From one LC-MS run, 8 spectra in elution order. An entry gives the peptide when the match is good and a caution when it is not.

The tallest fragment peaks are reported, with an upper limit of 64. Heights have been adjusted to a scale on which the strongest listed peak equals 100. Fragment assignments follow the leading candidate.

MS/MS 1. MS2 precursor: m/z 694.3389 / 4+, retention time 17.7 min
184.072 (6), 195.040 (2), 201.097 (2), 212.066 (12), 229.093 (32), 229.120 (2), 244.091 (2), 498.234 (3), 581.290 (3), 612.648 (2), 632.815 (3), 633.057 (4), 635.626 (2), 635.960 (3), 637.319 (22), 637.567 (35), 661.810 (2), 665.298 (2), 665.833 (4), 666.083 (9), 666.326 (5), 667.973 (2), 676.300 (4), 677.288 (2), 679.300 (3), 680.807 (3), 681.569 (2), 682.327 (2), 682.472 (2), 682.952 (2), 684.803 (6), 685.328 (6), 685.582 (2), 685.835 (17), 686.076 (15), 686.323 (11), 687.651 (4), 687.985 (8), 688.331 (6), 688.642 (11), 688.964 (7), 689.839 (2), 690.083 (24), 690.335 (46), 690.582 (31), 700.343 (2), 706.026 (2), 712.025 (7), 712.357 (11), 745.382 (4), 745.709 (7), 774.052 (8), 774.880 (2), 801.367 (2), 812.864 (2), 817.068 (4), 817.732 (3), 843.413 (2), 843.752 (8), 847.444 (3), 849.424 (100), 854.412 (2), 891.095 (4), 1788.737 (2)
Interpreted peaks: 712.03 y18^3, 774.05 y20^3, 817.07 y21^3, 849.42 y22^3, 637.32 y22^4, 665.83 y23^4, 229.09 b2, 212.07 b2-17, 201.10 a2, 689.84 precursor-18^4, 690.08 precursor-17^4, 637.57 y22^4 iso1, 666.08 y23^4 iso1, 690.34 precursor-17^4 iso1, 690.58 precursor-17^4 iso2, 712.36 y18^3 iso1
Assignment: NNPESVEENTTEEKNKPSTEEKLK (confidence 60%) or none of these (confidence 40%)

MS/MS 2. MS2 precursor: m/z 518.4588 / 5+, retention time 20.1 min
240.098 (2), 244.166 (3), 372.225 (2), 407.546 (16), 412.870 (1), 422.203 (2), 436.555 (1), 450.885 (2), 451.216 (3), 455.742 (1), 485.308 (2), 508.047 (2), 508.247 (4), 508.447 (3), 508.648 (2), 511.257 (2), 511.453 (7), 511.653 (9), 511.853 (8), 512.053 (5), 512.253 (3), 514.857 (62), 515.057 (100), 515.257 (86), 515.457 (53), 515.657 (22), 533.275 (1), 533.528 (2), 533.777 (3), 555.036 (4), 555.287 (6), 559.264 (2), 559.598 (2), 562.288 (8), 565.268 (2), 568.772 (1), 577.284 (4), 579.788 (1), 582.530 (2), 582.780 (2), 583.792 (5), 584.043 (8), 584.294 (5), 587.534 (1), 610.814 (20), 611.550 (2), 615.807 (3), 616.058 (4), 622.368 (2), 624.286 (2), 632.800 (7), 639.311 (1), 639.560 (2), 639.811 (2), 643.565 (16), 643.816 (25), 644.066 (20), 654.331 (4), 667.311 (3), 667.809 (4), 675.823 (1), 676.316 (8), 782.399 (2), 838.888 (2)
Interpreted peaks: 244.17 y2, 372.23 y4, 485.31 y5, 622.37 y6, 782.40 y7, 533.78 y10^2, 562.29 y11^2, 610.81 y12^2, 407.55 y12^3, 654.33 y13^2, 436.56 y13^3, 577.28 b10^2, 508.25 b14^3, 565.27 b16^3, 240.10 b2-17, 667.31 b6-17, 568.77 b10-17^2, 632.80 b11-17^2, 675.82 b12-18^2, 676.32 b12-17^2, 838.89 b16-17^2, 514.86 precursor-18^5, 515.06 precursor-17^5, 515.26 precursor-17^5 iso1, 515.46 precursor-17^5 iso2, 515.66 precursor-17^5 iso3
Assignment: QQDSPKERSPQSPGGNIC(cam)HLGAPK (confidence 90%)
Chemical formula: C107H174N36O37S
Calculated monoisotopic mass: 2587.2561 Da
Error: +0.6 ppm

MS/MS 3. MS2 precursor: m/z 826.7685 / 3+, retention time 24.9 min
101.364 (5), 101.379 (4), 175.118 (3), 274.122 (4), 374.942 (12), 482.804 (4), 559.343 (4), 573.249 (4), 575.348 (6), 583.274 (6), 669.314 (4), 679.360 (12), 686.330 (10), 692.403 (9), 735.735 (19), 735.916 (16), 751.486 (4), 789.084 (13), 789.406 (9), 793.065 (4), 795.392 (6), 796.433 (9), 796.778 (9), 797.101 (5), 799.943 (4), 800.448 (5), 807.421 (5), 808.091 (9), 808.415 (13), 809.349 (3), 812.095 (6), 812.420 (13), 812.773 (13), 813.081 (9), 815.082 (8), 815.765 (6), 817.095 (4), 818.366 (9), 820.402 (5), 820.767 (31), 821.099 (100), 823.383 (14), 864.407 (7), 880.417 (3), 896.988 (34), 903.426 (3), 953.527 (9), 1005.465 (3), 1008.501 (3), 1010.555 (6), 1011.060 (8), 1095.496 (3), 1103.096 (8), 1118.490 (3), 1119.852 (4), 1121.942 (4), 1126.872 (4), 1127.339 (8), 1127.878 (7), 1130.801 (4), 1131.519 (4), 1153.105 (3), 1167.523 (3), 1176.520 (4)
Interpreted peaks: 175.12 y1, 751.49 y7, 482.80 y9^2, 575.35 y11^2, 692.40 y13^2, 735.92 y14^2, 799.94 y15^2, 896.99 y17^2, 953.53 y18^2, 1010.56 y19^2, 1103.10 y21^2, 274.12 b2, 573.25 b5, 686.33 b6, 823.38 b7, 880.42 b8, 1095.50 b10, 864.41 b16^2, 669.31 b6-17, 795.39 a7, 820.77 precursor-18^3, 821.10 precursor-17^3, 800.45 y15^2 iso1, 1011.06 y19^2 iso1
Assignment: LC(cam)GQNLHGQSPHGQGRPLLPVGR (confidence 99%)
Chemical formula: C105H172N38O30S
Calculated monoisotopic mass: 2477.2822 Da
Error: +0.6 ppm

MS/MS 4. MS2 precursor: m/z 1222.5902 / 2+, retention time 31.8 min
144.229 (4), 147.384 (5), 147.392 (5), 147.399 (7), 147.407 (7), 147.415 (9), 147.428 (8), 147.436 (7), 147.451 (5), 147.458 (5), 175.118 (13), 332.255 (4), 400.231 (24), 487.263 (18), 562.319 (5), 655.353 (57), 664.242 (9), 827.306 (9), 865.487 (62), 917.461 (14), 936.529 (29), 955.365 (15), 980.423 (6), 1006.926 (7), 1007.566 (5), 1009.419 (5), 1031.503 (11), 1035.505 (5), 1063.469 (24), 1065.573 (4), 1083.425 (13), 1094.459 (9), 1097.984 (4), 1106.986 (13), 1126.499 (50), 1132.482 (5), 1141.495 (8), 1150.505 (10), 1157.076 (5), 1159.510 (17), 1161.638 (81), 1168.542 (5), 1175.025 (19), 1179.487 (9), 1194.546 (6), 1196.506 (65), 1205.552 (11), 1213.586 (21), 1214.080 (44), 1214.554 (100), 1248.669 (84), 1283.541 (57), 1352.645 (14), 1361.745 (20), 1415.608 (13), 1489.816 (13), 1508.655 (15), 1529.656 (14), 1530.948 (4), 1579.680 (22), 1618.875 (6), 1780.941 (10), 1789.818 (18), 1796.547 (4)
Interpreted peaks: 175.12 y1, 400.23 y4, 487.26 y5, 655.35 y7, 865.49 y9, 936.53 y10, 1007.57 y11, 1161.64 y13, 1248.67 y14, 1361.75 y15, 1489.82 y16, 1780.94 y18, 1035.51 y20^2, 1157.08 y22^2, 664.24 b5, 827.31 b6, 955.37 b7, 1083.43 b8, 1196.51 b9, 1283.54 b10, 1508.66 b13, 1579.68 b14, 1789.82 b16, 1179.49 b9-17, 1213.59 precursor-18^2, 1214.08 precursor-17^2
Assignment: MKDC(cam)EYQQISPGAAPLPASPGAR (confidence 99%)
Chemical formula: C104H166N30O34S2
Calculated monoisotopic mass: 2443.1624 Da
Error: +1.4 ppm

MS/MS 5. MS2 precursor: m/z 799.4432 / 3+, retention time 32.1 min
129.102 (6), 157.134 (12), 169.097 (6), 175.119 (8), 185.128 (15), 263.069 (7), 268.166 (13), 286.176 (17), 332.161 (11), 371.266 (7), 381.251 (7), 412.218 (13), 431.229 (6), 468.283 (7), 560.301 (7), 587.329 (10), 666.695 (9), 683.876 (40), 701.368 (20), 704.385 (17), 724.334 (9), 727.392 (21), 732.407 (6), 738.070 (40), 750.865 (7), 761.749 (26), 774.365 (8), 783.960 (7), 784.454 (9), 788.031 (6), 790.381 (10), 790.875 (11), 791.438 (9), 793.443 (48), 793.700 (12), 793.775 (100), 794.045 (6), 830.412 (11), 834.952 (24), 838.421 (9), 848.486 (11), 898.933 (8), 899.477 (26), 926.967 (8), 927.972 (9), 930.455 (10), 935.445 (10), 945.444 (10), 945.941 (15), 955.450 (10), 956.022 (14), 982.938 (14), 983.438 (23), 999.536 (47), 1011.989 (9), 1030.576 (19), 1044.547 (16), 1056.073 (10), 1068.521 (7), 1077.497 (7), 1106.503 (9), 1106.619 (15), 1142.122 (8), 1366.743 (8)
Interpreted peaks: 175.12 y1, 587.33 y7, 701.37 y8, 830.41 y9, 1044.55 y11, 1366.74 y14, 683.88 y14^2, 727.39 y15^2, 791.44 y16^2, 834.95 y17^2, 899.48 y18^2, 956.02 y19^2, 999.54 y20^2, 1056.07 y21^2, 704.39 y21^3, 738.07 y22^3, 1142.12 y23^2, 761.75 y23^3, 185.13 b2, 286.18 b3, 1030.58 b10, 783.96 b15^2, 848.49 b16^2, 268.17 b3-18, 381.25 b4-18, 468.28 b5-18, 157.13 a2, 793.44 precursor-18^3, 793.78 precursor-17^3
Assignment: IATISLESKSPPKTLENGGGLAGR (confidence 99%)
Chemical formula: C103H178N30O35
Calculated monoisotopic mass: 2395.3071 Da
Error: +0.3 ppm

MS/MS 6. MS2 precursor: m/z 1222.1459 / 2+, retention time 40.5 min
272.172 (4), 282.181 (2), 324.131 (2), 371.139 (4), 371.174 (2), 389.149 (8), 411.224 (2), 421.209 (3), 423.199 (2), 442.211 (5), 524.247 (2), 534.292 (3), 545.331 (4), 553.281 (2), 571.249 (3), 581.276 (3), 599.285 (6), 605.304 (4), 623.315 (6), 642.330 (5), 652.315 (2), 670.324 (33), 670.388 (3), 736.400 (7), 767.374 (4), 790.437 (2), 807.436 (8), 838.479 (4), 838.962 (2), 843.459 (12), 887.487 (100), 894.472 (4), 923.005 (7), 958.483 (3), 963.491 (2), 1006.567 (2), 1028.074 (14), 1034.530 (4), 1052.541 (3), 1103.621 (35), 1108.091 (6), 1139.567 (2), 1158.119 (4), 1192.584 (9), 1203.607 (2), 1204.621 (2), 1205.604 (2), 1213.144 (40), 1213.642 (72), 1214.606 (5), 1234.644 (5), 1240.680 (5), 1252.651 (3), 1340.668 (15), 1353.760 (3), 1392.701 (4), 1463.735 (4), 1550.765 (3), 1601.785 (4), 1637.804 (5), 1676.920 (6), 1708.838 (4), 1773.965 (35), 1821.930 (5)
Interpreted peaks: 272.17 y2, 670.39 y6, 838.48 y8, 1006.57 y10, 1103.62 y11, 1240.68 y12, 1353.76 y13, 790.44 y15^2, 1676.92 y16, 838.96 y16^2, 1773.97 y17, 887.49 y17^2, 923.01 y18^2, 1028.07 y20^2, 1108.09 y21^2, 389.15 b3, 599.29 b5, 670.32 b6, 767.37 b7, 1203.61 b11, 1340.67 b12, 371.14 b3-18, 581.28 b5-18, 652.32 b6-18, 642.33 a6, 1213.14 precursor-18^2, 1213.64 precursor-17^2, 282.18 int PLA, 371.17 int C(cam)PL, 421.21 int PPPE, 442.21 int C(cam)PLA, 534.29 int PPPEL, 1204.62 b11 iso1
Assignment: EVC(cam)PLAPPPELHPPAPAPSTIPR (confidence 99%)
Chemical formula: C111H175N29O31S
Calculated monoisotopic mass: 2442.2730 Da
Error: +1.8 ppm

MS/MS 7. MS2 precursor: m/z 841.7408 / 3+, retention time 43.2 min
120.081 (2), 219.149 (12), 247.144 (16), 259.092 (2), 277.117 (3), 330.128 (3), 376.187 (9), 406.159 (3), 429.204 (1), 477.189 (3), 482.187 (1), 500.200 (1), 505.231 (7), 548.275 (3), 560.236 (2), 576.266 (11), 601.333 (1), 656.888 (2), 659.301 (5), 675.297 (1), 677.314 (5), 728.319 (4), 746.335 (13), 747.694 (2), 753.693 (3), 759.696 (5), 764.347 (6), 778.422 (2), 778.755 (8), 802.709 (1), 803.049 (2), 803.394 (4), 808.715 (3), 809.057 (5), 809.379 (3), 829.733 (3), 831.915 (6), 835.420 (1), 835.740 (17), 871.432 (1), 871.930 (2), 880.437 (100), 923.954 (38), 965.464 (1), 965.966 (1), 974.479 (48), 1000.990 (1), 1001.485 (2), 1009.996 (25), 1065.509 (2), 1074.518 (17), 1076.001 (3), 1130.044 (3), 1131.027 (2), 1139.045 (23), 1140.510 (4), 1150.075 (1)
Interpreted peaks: 601.33 y5, 803.39 y14^2, 831.92 y15^2, 880.44 y16^2, 923.95 y17^2, 974.48 y18^2, 1010.00 y19^2, 1074.52 y20^2, 1139.05 y21^2, 759.70 y21^3, 808.72 y22^3, 247.14 b2, 376.19 b3, 505.23 b4, 576.27 b5, 677.31 b6, 764.35 b7, 871.43 y16-18^2, 871.93 y16-17^2, 965.46 y18-18^2, 965.97 y18-17^2, 1000.99 y19-18^2, 1001.49 y19-17^2, 1065.51 y20-18^2, 1130.04 y21-18^2, 659.30 b6-18, 746.34 b7-18, 219.15 a2, 548.28 a5, 835.74 precursor-18^3, 259.09 int EE, 277.12 int FE, 330.13 int EEA, 406.16 int FEE, 120.08 imm(F), 809.06 y22^3 iso1
Assignment: VFEEATSPGPDLAFLTSC(cam)PDKNK (confidence 90%)
Chemical formula: C111H171N27O38S
Calculated monoisotopic mass: 2522.1999 Da
Error: +0.3 ppm

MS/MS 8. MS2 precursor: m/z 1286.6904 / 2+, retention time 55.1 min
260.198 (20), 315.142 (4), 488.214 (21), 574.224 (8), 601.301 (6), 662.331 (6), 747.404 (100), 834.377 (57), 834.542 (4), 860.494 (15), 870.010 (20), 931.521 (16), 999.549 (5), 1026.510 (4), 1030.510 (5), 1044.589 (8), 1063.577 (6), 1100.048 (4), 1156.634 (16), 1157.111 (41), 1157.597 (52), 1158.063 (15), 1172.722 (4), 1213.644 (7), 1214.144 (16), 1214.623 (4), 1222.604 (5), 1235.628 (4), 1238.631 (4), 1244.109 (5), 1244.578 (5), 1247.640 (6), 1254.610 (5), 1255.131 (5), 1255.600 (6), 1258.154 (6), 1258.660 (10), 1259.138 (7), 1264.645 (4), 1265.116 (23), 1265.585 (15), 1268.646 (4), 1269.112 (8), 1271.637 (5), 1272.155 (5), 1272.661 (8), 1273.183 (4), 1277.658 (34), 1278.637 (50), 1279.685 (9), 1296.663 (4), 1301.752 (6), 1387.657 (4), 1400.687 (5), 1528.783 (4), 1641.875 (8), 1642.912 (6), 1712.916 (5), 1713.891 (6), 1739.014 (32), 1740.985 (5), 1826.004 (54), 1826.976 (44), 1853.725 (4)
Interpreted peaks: 260.20 y2, 747.40 y6, 860.49 y7, 931.52 y8, 1172.72 y10, 1301.75 y11, 1739.01 y15, 870.01 y15^2, 999.55 y18^2, 1063.58 y19^2, 1156.63 y20^2, 662.33 b5, 834.38 b7, 1030.51 b9, 1271.64 b11, 1400.69 b12, 1528.78 b13, 1641.88 b14, 1712.92 b15, 1826.00 b16, 1157.11 b20^2, 1213.64 b21^2, 1254.61 b11-17, 488.21 int PQFD, 601.30 int PQFDI, 1214.14 b21^2 iso1
Assignment: FIWQSGDPVQLEKIALPQFDIK (confidence 99%)
Chemical formula: C122H186N28O33
Calculated monoisotopic mass: 2571.3737 Da
Error: -2.9 ppm

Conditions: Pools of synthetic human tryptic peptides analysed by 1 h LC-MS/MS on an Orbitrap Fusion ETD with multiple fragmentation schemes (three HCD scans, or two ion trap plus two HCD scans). Conditions of this sample: run type: standard. Method used for fragmentation: HCD. The sample consists of synthetic peptides.